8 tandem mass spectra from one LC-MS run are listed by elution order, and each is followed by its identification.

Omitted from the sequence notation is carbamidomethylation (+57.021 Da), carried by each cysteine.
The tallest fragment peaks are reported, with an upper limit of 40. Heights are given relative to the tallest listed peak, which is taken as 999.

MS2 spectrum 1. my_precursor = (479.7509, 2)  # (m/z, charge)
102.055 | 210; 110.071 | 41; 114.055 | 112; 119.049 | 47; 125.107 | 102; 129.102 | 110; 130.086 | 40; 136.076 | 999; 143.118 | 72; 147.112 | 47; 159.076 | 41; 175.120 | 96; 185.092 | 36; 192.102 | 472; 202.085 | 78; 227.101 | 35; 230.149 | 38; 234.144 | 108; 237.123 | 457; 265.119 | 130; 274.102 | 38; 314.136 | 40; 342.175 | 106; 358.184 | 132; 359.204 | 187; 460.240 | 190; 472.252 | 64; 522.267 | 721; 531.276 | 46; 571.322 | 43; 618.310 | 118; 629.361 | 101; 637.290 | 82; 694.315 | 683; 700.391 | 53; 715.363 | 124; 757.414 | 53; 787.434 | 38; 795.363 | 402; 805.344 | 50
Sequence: NSSVVPAER, highly likely
Modifications: none
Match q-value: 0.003
Fragment assignments: imm(E) = 102.06 | y1 = 175.12 | b2 = 202.09 | y4 = 472.25 | y7 = 757.41 | y5 = 571.32
Further peaks fit a co-eluting peptide: YTGDYPSR [z=2] - b2 = 265.12 | y3 = 359.20 | y4 = 522.27 | y6 = 694.32 | y7 = 795.36

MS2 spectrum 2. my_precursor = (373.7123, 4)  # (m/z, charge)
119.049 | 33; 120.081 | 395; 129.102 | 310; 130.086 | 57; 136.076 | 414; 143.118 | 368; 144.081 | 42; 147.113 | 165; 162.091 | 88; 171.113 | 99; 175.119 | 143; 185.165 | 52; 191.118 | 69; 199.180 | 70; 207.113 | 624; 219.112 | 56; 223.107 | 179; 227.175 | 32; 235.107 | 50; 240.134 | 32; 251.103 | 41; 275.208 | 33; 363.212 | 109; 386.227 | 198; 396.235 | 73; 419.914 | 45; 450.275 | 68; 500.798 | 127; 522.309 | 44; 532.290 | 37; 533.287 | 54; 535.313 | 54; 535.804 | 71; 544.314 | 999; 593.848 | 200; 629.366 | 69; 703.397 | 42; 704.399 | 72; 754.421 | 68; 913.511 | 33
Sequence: SFAVSTKPTRLER, almost certain
Modifications: none
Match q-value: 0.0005
Fragment assignments: y9 2+ = 544.31 | a2 = 207.11 | imm(F) = 120.08 | int AV-CO = 143.12 | y10 2+ = 593.85 | y6 2+ = 386.23 | y1 = 175.12 | y8 2+ = 500.80 | y9 3+ = 363.21 | int AV = 171.11 | y10 3+ = 396.24 | y9-NH3 2+ = 535.80 | y11 2+ = 629.37 | int FA-CO = 191.12 | y6-NH3 = 754.42 | y7 2+ = 450.28 | int FA = 219.11 | y9-H2O 2+ = 535.31 | b2 = 235.11 | y11 3+ = 419.91

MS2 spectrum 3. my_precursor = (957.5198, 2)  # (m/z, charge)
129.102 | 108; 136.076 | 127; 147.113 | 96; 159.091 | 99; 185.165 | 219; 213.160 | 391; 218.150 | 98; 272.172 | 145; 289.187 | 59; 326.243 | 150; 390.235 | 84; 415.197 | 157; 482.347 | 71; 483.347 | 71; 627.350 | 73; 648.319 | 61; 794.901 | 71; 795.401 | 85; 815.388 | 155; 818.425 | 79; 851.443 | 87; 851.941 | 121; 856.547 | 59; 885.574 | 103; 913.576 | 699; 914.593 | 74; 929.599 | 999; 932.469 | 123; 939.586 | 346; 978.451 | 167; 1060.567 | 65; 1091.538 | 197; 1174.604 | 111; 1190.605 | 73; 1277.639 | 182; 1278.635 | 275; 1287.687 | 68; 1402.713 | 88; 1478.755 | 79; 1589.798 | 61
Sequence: LVLWDINKNGIEETAAK, almost certain
Modifications: none
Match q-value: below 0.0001
Fragment assignments: b2 = 213.16 | a2 = 185.17 | int LWD = 415.20 | b3 = 326.24 | y9 = 932.47 | y15 2+ 13C = 851.94 | y11 = 1174.60 | y1-H2O = 129.10 | imm(W) = 159.09 | y2 = 218.15 | y1 = 147.11 | y13 = 1402.71 | y15 2+ = 851.44 | y14 2+ 13C = 795.40 | y4 = 390.24 | y8 = 818.43 | b5 = 627.35 | y14 2+ = 794.90 | y12 = 1287.69 | y10 = 1060.57 | y6 = 648.32 | y3 = 289.19
Further peaks fit a co-eluting peptide: EGSYSISVLYGEEEVPR [z=2] - y2 = 272.17 | y7 = 815.39 | y8 = 978.45 | y9 = 1091.54 | y10 = 1190.61 | y11 = 1277.64

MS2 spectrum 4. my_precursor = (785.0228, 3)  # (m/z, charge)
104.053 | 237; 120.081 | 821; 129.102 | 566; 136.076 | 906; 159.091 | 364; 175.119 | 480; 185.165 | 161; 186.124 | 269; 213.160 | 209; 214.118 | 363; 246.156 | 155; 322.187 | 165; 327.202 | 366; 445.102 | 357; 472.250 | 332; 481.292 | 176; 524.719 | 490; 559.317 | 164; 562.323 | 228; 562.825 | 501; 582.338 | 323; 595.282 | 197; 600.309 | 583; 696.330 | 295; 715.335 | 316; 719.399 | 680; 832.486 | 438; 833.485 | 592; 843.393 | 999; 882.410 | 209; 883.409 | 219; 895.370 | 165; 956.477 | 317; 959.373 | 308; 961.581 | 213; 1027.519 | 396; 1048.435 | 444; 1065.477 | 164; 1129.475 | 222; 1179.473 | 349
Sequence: M[Oxidation]GHLTCFAGGMFALGADGAPEAR, highly likely
Modifications: oxidation on M1
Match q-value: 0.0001
Fragment assignments: y9 = 843.39 | imm(F) = 120.08 | y6 = 600.31 | b10 2+ = 524.72 | y1 = 175.12 | b10 = 1048.44 | y11 = 1027.52 | b11 = 1179.47 | y4 = 472.25 | y10 = 956.48 | y7 = 715.34 | imm(M) = 104.05 | y2 = 246.16

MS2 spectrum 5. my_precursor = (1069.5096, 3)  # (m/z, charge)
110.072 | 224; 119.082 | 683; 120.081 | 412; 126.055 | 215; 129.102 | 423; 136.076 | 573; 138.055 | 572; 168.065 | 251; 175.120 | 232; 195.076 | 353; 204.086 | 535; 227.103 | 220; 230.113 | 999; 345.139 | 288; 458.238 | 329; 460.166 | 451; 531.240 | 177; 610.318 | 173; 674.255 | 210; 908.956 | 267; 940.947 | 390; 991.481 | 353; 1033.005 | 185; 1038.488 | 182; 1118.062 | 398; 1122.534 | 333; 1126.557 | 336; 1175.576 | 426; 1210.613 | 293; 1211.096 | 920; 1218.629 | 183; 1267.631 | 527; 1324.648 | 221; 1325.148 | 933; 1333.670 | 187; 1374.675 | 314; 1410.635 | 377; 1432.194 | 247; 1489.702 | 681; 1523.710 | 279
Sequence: TQDDVDIADVAYYFEKDVKGESLFHSSK, highly likely
Modifications: none
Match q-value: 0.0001
Fragment assignments: b2 = 230.11 | imm(Y) = 136.08 | b4 = 460.17 | y1-H2O = 129.10 | imm(F) = 120.08 | y9 = 991.48 | y4 = 458.24 | b3 = 345.14 | imm(H) = 110.07 | y23 2+ = 1324.65 | b6 = 674.26 | y12 = 1333.67 | y11 = 1218.63

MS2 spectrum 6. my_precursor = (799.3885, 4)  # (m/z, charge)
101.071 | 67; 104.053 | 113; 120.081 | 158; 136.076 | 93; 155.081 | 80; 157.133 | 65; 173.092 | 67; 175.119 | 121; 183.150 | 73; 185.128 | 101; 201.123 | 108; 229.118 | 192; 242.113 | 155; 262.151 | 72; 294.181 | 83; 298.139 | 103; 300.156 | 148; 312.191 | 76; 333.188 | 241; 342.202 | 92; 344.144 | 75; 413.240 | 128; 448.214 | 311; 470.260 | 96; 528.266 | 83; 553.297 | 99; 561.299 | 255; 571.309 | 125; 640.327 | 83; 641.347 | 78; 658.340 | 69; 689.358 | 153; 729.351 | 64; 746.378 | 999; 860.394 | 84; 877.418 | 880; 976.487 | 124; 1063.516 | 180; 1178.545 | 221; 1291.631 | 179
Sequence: ATSPLTSSTSDSQDLDLAILDSVMGQLDASR, almost certain
Modifications: none
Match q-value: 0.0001
Fragment assignments: y7 = 746.38 | y8 = 877.42 | y4 = 448.21 | y5 = 561.30 | y3 = 333.19 | y11 = 1178.55 | int DL = 229.12 | y10 = 1063.52 | y12 = 1291.63 | b3-H2O = 242.11 | y6 = 689.36 | int DLA = 300.16 | int LDLA = 413.24 | b6 = 571.31 | y9 = 976.49 | y1 = 175.12 | imm(M) = 104.05 | int DL-CO = 201.12 | int LA = 185.13 | b6-H2O = 553.30 | b5 = 470.26 | int LDL = 342.20 | y8-NH3 = 860.39 | b7-H2O = 640.33 | int PLT-H2O = 294.18 | b2-H2O = 155.08 | int PLT = 312.19 | int DLD = 344.14 | y2 = 262.15 | b7 = 658.34 | b2 = 173.09 | imm(Q) = 101.07 | int LA-CO = 157.13 | y7-NH3 = 729.35

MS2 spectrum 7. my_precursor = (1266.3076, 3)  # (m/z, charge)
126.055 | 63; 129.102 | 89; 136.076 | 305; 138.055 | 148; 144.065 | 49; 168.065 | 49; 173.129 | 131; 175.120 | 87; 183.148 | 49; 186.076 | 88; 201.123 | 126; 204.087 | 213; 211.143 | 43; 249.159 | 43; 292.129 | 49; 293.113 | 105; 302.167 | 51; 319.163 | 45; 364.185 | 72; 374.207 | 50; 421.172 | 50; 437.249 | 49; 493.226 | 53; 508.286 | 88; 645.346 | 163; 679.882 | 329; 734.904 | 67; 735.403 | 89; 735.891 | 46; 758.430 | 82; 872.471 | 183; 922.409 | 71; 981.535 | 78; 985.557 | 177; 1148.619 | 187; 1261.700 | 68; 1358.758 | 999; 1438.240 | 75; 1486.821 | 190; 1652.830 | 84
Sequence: SLYESDNLEQDLEKLYQELQPLYLNLHAYVR, almost certain
Modifications: none
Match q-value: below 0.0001
Fragment assignments: y11 = 1358.76 | y11 2+ = 679.88 | imm(Y) = 136.08 | y12 = 1486.82 | y9 = 1148.62 | y7 = 872.47 | y8 = 985.56 | y5 = 645.35 | a2 = 173.13 | b2 = 201.12 | int YE = 293.11 | y12-NH3 2+ = 735.40 | y4 = 508.29 | y1 = 175.12 | y27 2+ = 1652.83 | y6 = 758.43 | y23 2+ = 1438.24 | b3 = 364.19 | b8 = 922.41 | y10 = 1261.70 | b4 = 493.23 | int PLY = 374.21 | int YQE = 421.17 | int YQ = 292.13 | y3 = 437.25 | int PL-CO = 183.15 | int PL = 211.14

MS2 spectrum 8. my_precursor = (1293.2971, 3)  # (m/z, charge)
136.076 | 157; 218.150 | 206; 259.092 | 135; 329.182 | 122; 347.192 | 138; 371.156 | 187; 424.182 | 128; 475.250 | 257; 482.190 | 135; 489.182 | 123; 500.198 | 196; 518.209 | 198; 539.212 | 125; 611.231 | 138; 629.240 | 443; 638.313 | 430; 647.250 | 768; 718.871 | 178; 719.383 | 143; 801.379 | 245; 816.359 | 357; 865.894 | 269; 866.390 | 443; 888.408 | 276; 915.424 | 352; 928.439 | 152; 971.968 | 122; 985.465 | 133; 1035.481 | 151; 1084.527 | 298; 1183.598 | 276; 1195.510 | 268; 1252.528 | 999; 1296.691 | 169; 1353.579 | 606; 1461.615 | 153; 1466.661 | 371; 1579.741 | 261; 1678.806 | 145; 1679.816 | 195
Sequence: SATEEEPPNDDLYLGVVLSAVVIITGCFSYYQEAK, highly likely
Modifications: only the fixed ones
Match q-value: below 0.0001
Fragment assignments: y10 = 1252.53 | b6 = 647.25 | y11 = 1353.58 | b6-H2O = 629.24 | y5 = 638.31 | y12 = 1466.66 | y7 = 888.41 | y9 = 1195.51 | y13 = 1579.74 | y4 = 475.25 | y6 = 801.38 | y2 = 218.15 | b5 = 518.21 | b5-H2O = 500.20 | y14 13C = 1679.82 | b4-H2O = 371.16 | imm(Y) = 136.08 | y8 = 1035.48 | y14 = 1678.81 | y3 = 347.19 | int EE = 259.09 | int PPND = 424.18 | int PPNDD = 539.21 | int TEEE = 489.18 | y3-H2O = 329.18

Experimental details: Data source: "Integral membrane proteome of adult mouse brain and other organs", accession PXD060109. Origin (species): Mus musculus. Recorded for this sample: genotype: wild type; material: intestine; extract: integral membrane fraction (carbonate-extracted); time: adult. Proteins were digested with trypsin.